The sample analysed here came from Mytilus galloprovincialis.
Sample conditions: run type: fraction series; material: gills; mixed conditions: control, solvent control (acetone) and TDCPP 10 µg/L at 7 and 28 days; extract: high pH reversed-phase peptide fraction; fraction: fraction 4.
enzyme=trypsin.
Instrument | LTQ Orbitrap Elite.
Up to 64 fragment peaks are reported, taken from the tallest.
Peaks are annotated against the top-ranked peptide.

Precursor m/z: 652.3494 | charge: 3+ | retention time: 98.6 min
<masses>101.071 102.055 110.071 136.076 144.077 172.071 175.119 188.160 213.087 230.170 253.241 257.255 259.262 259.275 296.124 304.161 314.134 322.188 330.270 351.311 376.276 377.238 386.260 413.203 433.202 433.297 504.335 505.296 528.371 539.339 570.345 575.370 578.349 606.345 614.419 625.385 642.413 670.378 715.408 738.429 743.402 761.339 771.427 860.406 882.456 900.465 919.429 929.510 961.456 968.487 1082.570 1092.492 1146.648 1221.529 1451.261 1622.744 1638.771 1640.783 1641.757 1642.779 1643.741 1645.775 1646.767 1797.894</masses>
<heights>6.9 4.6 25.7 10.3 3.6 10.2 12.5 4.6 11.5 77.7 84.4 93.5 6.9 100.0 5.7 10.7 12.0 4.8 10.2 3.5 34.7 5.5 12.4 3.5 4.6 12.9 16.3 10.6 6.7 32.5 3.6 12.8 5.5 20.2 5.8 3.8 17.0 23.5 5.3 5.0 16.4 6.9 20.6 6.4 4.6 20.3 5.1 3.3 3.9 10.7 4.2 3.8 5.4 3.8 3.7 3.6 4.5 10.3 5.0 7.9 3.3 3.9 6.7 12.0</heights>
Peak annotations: 101.071 (Q immonium), 102.055 (E immonium), 175.119 (y1), 230.170 (intact tag), 304.161 (y2), 377.238 (b1), 433.202 (y3), 761.339 (y6), 860.406 (y7), 882.456 (b11-17^2), 961.456 (y8), 1092.492 (y9), 1221.529 (y10)
Hits:
* [TMT6plex]-FK[TMT6plex]EMTVQAEEER (0.90)
Formula: C79[13C]8H141N19[15N]2O27S | Monoisotopic mass: 1954.0236 Da | Precursor mass error: +1.4 ppm | Share of listed intensity explained: 17% | Neutral mass: 1954.026 Da | Order taken from the database: Q7-E9